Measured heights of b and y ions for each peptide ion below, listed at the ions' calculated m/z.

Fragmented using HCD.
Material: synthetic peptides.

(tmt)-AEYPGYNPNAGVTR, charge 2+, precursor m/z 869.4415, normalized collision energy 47
175.119 37 <y1>
276.167 8 <y2>
301.207 80 <b1>
375.235 2 <y3>
430.250 100 <b2>
432.257 9 <y4>
503.294 6 <y5>
593.313 27 <b3>
690.366 3 <b4>
714.389 8 <y7>
747.387 14 <b5>
828.432 2 <y8>
910.451 3 <b6>
991.496 1 <y9>
1024.494 2 <b7>
1048.517 1 <y10>
1145.570 3 <y11>

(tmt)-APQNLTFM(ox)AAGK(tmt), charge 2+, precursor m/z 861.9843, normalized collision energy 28
301.207 100 <b1>
433.297 29 <y2>
504.334 14 <y3>
575.371 14 <y4>
711.884 71 <y11^2>
753.446 14 <b5>
854.493 29 <b6>
970.523 14 <y7>
1422.761 29 <y11>

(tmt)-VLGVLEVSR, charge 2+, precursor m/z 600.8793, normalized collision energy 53
175.119 81 <y1>
262.151 17 <y2>
329.239 66 <b1>
361.219 26 <y3>
442.323 28 <b2>
490.262 5 <y4>
499.344 100 <b3>
598.413 56 <b4>
603.346 4 <y5>
702.414 2 <y6>
711.497 12 <b5>
759.436 4 <y7>
840.539 4 <b6>
872.520 4 <y8>

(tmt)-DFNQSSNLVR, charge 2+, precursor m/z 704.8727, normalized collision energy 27
175.119 100 <y1>
274.187 8 <y2>
345.197 76 <b1>
387.271 6 <y3>
492.266 10 <b2>
501.314 4 <y4>
588.346 9 <y5>
606.308 20 <b3>
675.378 19 <y6>
734.367 21 <b4>
803.437 12 <y7>
821.399 14 <b5>
908.431 11 <b6>
917.480 16 <y8>
1022.474 21 <b7>
1064.548 44 <y9>
1135.558 23 <b8>
1234.627 37 <b9>

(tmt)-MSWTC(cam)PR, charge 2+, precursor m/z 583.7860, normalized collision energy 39
175.119 51 <y1>
272.172 92 <y2>
361.211 92 <b1>
432.202 26 <y3>
448.243 92 <b2>
533.250 31 <y4>
634.322 79 <b3>
719.329 26 <y5>
735.370 100 <b4>
806.361 95 <y6>
895.400 54 <b5>

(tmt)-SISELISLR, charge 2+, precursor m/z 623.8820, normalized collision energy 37
175.119 62 <y1>
288.203 7 <y2>
317.202 26 <b1>
375.235 8 <y3>
430.286 14 <b2>
488.319 6 <y4>
517.318 11 <b3>
601.403 33 <y5>
646.361 92 <b4>
730.446 7 <y6>
759.445 100 <b5>
817.478 29 <y7>
872.529 35 <b6>
930.562 24 <y8>
959.561 28 <b7>

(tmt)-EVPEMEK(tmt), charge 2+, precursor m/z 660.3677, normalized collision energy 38
359.213 100 <b1>
376.276 28 <y1>
431.731 4 <y5^2>
458.281 58 <b2>
505.318 12 <y2>
555.334 2 <b3>
636.359 21 <y3>
684.377 11 <b4>
765.401 9 <y4>
815.417 7 <b5>
862.454 97 <y5>
944.460 7 <b6>
961.523 17 <y6>

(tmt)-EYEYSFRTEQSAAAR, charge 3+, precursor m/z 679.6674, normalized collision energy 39
175.119 100 <y1>
246.156 11 <y2>
317.193 10 <y3>
359.213 37 <b1>
388.230 11 <y4>
475.262 23 <y5>
495.260 4 <y9^2>
522.276 26 <b2>
568.794 5 <y10^2>
602.795 11 <b7^2>
603.321 37 <y6>
612.310 5 <y11^2>
651.319 66 <b3>
653.319 3 <b8^2>
693.842 27 <y12^2>
717.841 16 <b9^2>
732.363 19 <y7>
758.363 4 <y13^2>
781.870 12 <b10^2>
814.382 23 <b4>
825.386 20 <b11^2>
833.411 34 <y8>
839.895 17 <y14^2>
860.904 17 <b12^2>
896.423 17 <b13^2>
901.414 20 <b5>
931.942 13 <b14^2>
1048.483 4 <b6>

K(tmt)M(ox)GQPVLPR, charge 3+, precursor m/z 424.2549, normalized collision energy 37
175.119 46 <y1>
253.154 4 <b2^2>
272.172 16 <y2>
291.192 7 <y5^2>
385.256 19 <y3>
484.324 20 <y4>
505.301 13 <b2>
562.322 8 <b3>
581.377 100 <y5>
690.381 3 <b4>
766.457 5 <y7>

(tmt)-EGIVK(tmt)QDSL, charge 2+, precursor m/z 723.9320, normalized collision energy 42
359.213 52 <b1>
416.234 70 <b2>
493.326 18 <b5^2>
529.318 97 <b3>
557.355 16 <b6^2>
614.869 100 <b7^2>
628.387 63 <b4>
658.385 8 <b8^2>
819.477 32 <y5>
918.546 19 <y6>
1088.651 21 <y8>

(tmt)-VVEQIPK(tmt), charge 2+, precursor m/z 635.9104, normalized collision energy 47
329.239 85 <b1>
376.276 26 <y1>
428.307 33 <b2>
473.328 100 <y2>
557.350 54 <b3>
586.413 4 <y3>
685.408 36 <b4>
798.492 2 <b5>

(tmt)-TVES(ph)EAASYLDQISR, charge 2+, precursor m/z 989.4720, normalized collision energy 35
175.119 27 <y1>
262.151 10 <y2>
331.218 49 <b1>
375.235 7 <y3>
430.286 31 <b2>
503.294 100 <y4>
559.329 31 <b3>
618.321 9 <y5>
731.405 6 <y6>
894.468 4 <y7>
981.500 20 <y8>
997.444 3 <b7>
1052.537 6 <y9>
1123.574 13 <y10>
1252.617 9 <y11>

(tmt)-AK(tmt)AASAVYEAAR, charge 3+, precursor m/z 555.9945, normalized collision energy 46
175.119 100 <y1>
246.156 9 <y2>
301.207 14 <b1>
317.193 35 <y3>
329.736 12 <b2^2>
365.255 11 <b3^2>
400.773 20 <b4^2>
444.289 62 <b5^2>
446.236 10 <y4>
479.808 93 <b6^2>
529.342 69 <b7^2>
609.299 13 <y5>
610.874 18 <b8^2>
675.395 14 <b9^2>
683.388 6 <y11^2>
708.367 8 <y6>
779.405 8 <y7>
866.437 13 <y8>
937.474 11 <y9>
958.609 7 <b6>
1008.511 12 <y10>
1057.677 5 <b7>

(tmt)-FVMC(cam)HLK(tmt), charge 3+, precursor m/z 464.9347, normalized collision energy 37
313.713 19 <y3^2>
376.276 100 <y1>
377.239 30 <b1>
393.728 5 <y4^2>
452.722 6 <b5^2>
459.249 2 <y5^2>
476.307 63 <b2>
489.360 88 <y2>
508.783 2 <y6^2>
509.264 2 <b6^2>
607.348 48 <b3>
626.419 14 <y3>
767.378 29 <b4>
786.449 4 <y4>
904.437 2 <b5>
917.490 1 <y5>